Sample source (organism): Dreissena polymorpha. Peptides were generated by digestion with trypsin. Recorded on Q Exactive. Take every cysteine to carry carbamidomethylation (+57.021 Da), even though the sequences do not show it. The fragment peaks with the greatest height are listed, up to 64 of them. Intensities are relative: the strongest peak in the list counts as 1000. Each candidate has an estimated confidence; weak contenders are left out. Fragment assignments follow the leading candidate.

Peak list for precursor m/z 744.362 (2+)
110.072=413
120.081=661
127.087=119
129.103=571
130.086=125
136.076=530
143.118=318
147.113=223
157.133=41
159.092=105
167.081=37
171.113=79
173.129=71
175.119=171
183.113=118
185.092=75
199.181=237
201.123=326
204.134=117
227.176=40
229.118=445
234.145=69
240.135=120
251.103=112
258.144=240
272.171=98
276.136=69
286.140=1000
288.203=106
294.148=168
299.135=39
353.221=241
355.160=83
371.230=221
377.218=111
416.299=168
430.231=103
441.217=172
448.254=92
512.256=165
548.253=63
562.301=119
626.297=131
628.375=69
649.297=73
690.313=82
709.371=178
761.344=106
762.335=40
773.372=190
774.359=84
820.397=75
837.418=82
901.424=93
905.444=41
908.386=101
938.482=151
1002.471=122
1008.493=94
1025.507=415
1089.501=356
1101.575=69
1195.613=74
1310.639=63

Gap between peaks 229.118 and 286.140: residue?
The gap amounts to 57.022; the matching residue is glycine (G) at residue mass 57.021.

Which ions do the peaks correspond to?
120.081 is F immonium, 129.103 is y1-H2O, 130.086 is y1-NH3, 147.113 is y1, 201.123 is a2, 229.118 is b2, 258.144 is a3, 276.136 is y2-H2O, 286.140 is b3, 294.148 is y2, 377.218 is y3-CH4SO, 430.231 is internal ISTQ, 441.217 is y3, 448.254 is y4-CH4SO, 512.256 is y4, 562.301 is y5-CH4SO, 626.297 is y5, 709.371 is y6-CH4SO, 773.372 is y6, 901.424 is y7, 1002.471 is y8, 1025.507 is y9-CH4SO, 1089.501 is y9, 1195.613 is y11-CH4SO, 1310.639 is y12-CH4SO

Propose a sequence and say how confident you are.
IDGISTQFNAFM[+15.9949]K - confident

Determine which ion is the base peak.
Peak m/z 286.140 -> b3: the first 3 residues (IDG), charge 1+.

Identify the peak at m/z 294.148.
What appears at m/z 294.148 is y2, namely the last 2 residues (MK), charge 1+.

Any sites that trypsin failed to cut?
Missed sites: 0.

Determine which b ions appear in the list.
b2 and b3.